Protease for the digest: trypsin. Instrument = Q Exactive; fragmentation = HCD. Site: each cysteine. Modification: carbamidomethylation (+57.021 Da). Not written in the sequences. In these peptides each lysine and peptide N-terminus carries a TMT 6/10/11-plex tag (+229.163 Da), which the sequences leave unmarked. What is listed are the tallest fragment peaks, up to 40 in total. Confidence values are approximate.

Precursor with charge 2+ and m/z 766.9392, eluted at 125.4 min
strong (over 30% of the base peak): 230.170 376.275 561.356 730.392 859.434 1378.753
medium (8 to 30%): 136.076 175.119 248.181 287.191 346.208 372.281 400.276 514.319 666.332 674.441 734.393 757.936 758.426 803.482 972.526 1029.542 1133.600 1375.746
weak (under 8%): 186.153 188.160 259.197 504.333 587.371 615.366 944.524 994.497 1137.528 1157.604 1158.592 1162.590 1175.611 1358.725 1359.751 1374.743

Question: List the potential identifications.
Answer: GLNTDELGQK
Probability: 99%
Other contenders: n/a

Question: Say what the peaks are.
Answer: cleaved tag = 230.170, a1 = 259.197, b1 = 287.191, a2 = 372.281, y1 = 376.275, b2 = 400.276, y2 = 504.333, b3 = 514.319, y3 = 561.356, a4 = 587.371, b4 = 615.366, y4 = 674.441, b5 = 730.392, precursor-H2O²⁺ = 757.936, precursor-NH3²⁺ = 758.426, y5 = 803.482, b6 = 859.434, a7 = 944.524, b7 = 972.526, b8 = 1029.542, y8 = 1133.600, b9 = 1157.604

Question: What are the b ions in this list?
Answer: b1, b2, b3, b4, b5, b6, b7, b8 and b9.

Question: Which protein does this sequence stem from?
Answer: Spartin (SPART, Q8N0X7), residues 30 to 39.